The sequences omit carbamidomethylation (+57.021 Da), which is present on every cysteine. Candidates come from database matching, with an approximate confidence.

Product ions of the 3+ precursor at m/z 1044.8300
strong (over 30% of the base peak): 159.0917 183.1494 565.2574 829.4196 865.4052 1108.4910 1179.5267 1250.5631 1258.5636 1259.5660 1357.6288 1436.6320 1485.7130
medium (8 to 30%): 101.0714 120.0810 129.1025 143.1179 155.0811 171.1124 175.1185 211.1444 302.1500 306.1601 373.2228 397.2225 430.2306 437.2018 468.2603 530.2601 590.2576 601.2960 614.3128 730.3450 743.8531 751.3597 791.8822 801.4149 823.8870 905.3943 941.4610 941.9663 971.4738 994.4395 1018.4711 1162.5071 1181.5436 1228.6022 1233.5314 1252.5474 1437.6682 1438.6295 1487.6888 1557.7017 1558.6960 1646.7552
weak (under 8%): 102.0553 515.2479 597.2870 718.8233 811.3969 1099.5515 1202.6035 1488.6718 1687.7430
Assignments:
- y(1) +R, 175.1185
- y(2) +M, 306.1601
- y(3) +M, 437.2018
- y(4) +Q, 565.2574
- y(6) +SV, 751.3597
- y(7) +N, 865.4052
- y(8) +E, 994.4395
- y(9) +N, 1108.4910
- y(10) +A, 1179.5267
- y(10)^2+, 590.2576
- y(11) +A, 1250.5631
- y(12) +W, 1436.6320
- y(12)^2+, 718.8233
- y(14) +PL, 1646.7552
- y(14)^2+, 823.8870
- y(21)^2+, 1259.5660
- b(2) +GL, 171.1124
- b(5) +ESQ, 515.2479
- b(6) +V, 614.3128
- b(10), 1099.5515
- b(11) +E, 1228.6022
- b(12) +E, 1357.6288
- b(13) +Q, 1485.7130
- b(14)^2+ +P, 791.8822
- b(16)^2+ +LW, 941.4610
- y(10)-17, 1162.5071
- y(11)-17, 1233.5314
- b(6)-17, 597.2870
- a(2), 143.1179
- PL-28 internal, 183.1494
- PL internal, 211.1444
- PLW internal, 397.2225
- PLWA internal, 468.2603
- Q immonium, 101.0714
- E immonium, 102.0553
- W immonium, 159.0917
- b(16)^2+ iso1, 941.9663
First choice: GLESQVLDKEEEQPLWAANENSVQMMR selected as M+1
Estimated confidence: high
Alternative assignments: none in contention
Modified residues: none | Chemical formula: C132H211N37O47S2 | Share of listed intensity explained: 67% | Bonds covered: 19 of 26 | Protein match: Centrosomal protein of 97 kDa (CEP97, Q8IW35) | Residues: 442-468 | Neutral mass: 3131.468 Da (M+1 peak) | Order taken from the database: G1-L2, E3-Q5, L7-E10, S22-V23

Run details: Sample origin: Homo sapiens. Sample conditions: strain: MCF7; material: cell line. Proteins were cut into peptides with trypsin. Ions fragmented via HCD.